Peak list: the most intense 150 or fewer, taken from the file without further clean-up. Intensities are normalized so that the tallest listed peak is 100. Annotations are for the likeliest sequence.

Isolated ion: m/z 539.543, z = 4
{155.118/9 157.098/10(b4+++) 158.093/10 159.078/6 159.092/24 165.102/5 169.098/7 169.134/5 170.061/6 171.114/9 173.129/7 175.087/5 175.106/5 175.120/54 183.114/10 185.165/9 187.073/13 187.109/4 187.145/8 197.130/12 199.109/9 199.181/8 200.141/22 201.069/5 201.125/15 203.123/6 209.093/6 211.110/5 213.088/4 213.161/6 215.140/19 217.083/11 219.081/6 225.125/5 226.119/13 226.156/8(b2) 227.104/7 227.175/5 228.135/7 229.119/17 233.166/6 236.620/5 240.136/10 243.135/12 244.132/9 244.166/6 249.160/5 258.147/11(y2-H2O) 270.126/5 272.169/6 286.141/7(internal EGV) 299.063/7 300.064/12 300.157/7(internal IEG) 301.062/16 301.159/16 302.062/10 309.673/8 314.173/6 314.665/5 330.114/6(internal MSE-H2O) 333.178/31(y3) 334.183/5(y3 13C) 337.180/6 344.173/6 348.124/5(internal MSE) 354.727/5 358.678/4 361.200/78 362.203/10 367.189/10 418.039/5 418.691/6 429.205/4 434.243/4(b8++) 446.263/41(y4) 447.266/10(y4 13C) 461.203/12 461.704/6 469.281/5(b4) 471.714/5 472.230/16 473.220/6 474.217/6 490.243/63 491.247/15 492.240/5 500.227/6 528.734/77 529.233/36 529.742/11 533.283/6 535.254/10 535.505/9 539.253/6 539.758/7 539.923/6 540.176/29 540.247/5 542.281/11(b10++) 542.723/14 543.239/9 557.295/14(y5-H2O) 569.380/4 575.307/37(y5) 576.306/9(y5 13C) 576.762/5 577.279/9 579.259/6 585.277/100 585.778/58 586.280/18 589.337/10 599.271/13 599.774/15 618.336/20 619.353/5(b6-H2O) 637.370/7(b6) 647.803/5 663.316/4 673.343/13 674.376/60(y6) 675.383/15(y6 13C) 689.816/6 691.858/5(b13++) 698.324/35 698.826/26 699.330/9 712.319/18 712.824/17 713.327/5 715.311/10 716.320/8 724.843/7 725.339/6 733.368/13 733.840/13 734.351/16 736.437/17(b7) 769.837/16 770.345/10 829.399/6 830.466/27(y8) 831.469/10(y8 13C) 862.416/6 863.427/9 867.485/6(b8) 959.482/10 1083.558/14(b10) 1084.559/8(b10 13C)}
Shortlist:
1. KPKDPAVMSEIEGVVELGEK [99%]
Modified residues: none | Molecular formula: C94H159N23O32S | Explained intensity: 20% | Backbone bonds with an ion: 12 of 19 | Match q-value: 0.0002 | Source protein: DNA-directed RNA polymerase subunit beta' (rpoC, Q1Q127) | Location: 1125-1144 | Stretches of unproven order: K1-P2, K3-D4, P5-A6, S9-E10, I11-E12, G18-K20

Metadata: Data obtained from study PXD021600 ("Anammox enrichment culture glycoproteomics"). Organisms in this study: Candidatus Kuenenia stuttgartensis and Candidatus Brocadia sapporoensis. Sample details: material: enrichment culture biomass. Digested with trypsin. The peptide ions were fragmented by HCD; the mass spectrometer was Q Exactive.